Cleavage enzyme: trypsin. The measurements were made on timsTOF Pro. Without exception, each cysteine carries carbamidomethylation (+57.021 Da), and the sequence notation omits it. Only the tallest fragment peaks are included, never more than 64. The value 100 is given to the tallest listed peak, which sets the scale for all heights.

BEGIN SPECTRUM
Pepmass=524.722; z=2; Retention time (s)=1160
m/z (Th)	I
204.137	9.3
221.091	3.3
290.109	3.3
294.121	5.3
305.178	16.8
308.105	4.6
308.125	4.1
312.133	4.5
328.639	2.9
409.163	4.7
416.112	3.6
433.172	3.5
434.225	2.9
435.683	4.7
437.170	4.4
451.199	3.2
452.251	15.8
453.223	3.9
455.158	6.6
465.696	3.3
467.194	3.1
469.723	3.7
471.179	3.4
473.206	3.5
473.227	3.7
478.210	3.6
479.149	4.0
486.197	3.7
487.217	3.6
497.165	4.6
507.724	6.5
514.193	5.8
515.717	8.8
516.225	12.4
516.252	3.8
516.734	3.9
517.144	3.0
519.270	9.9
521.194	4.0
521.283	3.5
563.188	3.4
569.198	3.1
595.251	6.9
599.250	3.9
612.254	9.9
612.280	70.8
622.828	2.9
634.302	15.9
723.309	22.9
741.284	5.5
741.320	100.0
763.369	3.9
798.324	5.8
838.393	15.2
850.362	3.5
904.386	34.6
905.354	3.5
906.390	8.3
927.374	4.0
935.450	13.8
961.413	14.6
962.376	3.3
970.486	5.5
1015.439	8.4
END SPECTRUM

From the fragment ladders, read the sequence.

The 2+ precursor ion, m/z 524.722, has neutral mass 1047.429 Da.

y ladder, read from the C-terminal end, beginning with water plus a proton (19.018):
y2 204.137: +185.119 = possibly G + K
y3 305.178: +101.041 = T
y4 452.251: +147.073 = F
y5 612.280: +160.029 = C(+57.02)
y6 741.320: +129.040 = E
y7 904.386: +163.066 = Y
y8 961.413: +57.027 = G
What remains between the final y ion and the whole peptide (MH+)? 87.02 = S

b series, reading in from the N-terminus, initial value a proton (1.007):
b(n) 308.125: +307.118 = possibly C(+57.02) + F
b(n) 437.170: +129.045 = E

Putting the steps together: SGYECFT[185.119]. This is not a full sequence.

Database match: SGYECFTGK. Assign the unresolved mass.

- GK: calculated 185.116, observed 185.119
The whole peptide comes to 1047.433 Da, against 1047.429 measured.

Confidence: 0.99
Marked peaks: y2 at 204.137 | int. GY at 221.091 | b3-H2O at 290.109 | y3 at 305.178 | int. CF at 308.105 | b3 at 308.125 | b4 at 437.170 | y4 at 452.251 | p-H2O 2+ at 515.717 | y5-NH3 at 595.251 | y5 at 612.280 | y6-H2O at 723.309 | y6 at 741.320 | y7 at 904.386 | y8 at 961.413